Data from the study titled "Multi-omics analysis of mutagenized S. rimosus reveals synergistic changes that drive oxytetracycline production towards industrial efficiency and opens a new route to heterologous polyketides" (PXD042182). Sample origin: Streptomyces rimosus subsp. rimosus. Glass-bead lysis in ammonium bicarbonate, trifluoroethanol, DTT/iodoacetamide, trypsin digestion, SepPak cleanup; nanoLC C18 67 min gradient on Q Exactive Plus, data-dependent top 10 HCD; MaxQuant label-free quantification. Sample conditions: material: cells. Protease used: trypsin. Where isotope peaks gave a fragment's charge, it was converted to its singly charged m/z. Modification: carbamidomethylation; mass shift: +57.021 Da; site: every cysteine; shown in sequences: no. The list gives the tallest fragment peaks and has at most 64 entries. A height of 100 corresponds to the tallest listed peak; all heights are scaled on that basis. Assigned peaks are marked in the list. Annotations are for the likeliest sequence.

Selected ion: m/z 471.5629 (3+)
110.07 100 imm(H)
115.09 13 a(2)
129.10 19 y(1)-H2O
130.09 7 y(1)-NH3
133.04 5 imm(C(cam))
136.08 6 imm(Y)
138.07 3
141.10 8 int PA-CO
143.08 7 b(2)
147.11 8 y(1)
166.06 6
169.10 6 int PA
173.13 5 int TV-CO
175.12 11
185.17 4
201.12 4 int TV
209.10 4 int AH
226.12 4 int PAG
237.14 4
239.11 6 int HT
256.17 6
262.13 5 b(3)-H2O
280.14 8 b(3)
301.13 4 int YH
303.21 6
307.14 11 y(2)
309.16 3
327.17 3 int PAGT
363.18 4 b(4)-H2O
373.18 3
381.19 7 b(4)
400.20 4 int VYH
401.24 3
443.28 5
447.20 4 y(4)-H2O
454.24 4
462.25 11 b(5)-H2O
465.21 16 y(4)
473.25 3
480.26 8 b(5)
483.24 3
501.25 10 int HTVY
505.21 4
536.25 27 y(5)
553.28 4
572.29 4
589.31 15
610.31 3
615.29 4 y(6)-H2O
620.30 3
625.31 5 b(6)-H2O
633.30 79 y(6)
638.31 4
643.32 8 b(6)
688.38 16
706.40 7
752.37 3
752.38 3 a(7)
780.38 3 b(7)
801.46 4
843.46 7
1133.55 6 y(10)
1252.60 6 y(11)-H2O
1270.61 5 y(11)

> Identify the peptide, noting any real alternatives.
1. AAHTVYHPAGTCK: 0.99

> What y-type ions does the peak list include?
y1, y2, y4, y5, y6, y10 and y11.

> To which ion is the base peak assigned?
The ion imm(H) accounts for m/z 110.07: the immonium ion of histidine.

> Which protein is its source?
Choline oxidase (codA, A0ABY3YZV9), residues 437 to 449.